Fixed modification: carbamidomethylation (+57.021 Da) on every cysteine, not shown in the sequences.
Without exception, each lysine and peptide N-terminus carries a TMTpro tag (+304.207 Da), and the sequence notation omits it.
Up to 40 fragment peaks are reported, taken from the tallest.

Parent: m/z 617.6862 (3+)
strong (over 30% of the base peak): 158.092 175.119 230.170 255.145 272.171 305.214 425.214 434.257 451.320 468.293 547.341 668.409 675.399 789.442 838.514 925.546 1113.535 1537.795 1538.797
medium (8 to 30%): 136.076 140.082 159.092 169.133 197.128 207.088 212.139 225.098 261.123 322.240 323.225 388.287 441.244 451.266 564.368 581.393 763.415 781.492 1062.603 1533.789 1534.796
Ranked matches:
  ELQNHSGLSIPVPR (99%)
Mods: only the fixed ones
Formula: C75[13C]7H136N22[15N]2O24
Theoretical neutral mass: 1850.0335 Da
Precursor mass error: +1.8 ppm
Matched intensity: 66%
Bond coverage: 11 of 13
Protein match: Chromodomain-helicase-DNA-binding protein 8 (Chd8, Q9JIX5)
Location: 1518-1531
Taxon: Rattus norvegicus
Stretches of unproven order: S9-I10, P11-V12
Assignments:
158.092  y1-NH3
169.133  int PV-CO
175.119  y1
197.128  int PV
207.088  int HS-H2O
225.098  int HS
255.145  y2-NH3
272.171  y2
305.214  whole tag
434.257  b1
451.266  y4-NH3
468.293  y4
547.341  b2
668.409  y6
675.399  b3
781.492  y7
789.442  b4
838.514  y8
925.546  y9
1062.603  y10

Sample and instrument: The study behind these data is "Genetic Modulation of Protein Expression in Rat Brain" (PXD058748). Organism of origin: Rattus norvegicus. Sample details: material: whole brain. The proteins had been digested by trypsin. Mass spectrometer: Orbitrap Fusion. Fragmentation method: HCD.